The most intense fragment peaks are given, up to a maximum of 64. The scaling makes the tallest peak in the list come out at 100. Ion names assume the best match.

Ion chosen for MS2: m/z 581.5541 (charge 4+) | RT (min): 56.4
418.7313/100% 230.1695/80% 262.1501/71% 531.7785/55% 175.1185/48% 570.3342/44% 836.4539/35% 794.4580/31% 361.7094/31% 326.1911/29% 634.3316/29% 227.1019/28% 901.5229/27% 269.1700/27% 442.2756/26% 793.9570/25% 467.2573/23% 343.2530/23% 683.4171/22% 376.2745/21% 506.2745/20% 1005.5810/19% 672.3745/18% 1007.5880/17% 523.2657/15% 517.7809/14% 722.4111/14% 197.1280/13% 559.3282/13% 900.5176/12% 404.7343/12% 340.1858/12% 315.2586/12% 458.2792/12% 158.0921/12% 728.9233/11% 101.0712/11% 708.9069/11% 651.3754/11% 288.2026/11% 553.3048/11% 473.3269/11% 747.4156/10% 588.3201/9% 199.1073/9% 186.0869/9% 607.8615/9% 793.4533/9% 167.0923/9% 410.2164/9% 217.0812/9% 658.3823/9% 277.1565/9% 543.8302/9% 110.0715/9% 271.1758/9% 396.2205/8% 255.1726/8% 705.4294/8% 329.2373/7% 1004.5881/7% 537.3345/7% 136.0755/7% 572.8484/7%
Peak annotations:
101.0712 → immonium Q
110.0715 → immonium H
158.0921 → y(1)-NH3
175.1185 → y(1)
186.0869 → NA internal
199.1073 → PE-CO internal
217.0812 → TD internal
227.1019 → PE internal
230.1695 → whole tag
269.1700 → b(2)(2+)
271.1758 → y(2)-NH3
288.2026 → y(2)
315.2586 → a(1)
326.1911 → b(3)(2+)
340.1858 → PEL internal
343.2530 → b(1)
361.7094 → b(4)(2+)
410.2164 → b(5)-NH3(2+)
418.7313 → b(5)(2+)
442.2756 → y(4)-CH4SO
467.2573 → b(6)(2+)
506.2745 → y(4)
523.2657 → b(7)-NH3(2+)
531.7785 → b(7)(2+)
537.3345 → b(2)
570.3342 → y(5)-CH4SO
588.3201 → b(8)(2+)
634.3316 → y(5)
651.3754 → b(3)
683.4171 → y(6)-CH4SO
722.4111 → b(4)
747.4156 → y(6)
836.4539 → b(5)
Candidate: [+229.1629]-IH[+57.0215]NANPELTDGQIQAM[+15.9949]LR (fairly confident)
Modifications: a TMT 6/10/11-plex tag on the N-terminus, carbamidomethylation on H2 and oxidation on M16
Theoretical neutral mass: 2322.1953 Da
Error: -3.4 ppm
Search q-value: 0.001
Organism: Mus musculus
Observed mass: 2322.187 Da

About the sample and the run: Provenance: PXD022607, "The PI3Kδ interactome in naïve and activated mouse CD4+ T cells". The origin of the sample is Mus musculus. Cleaved with trypsin. Instrument and fragmentation method: Q Exactive Plus, HCD.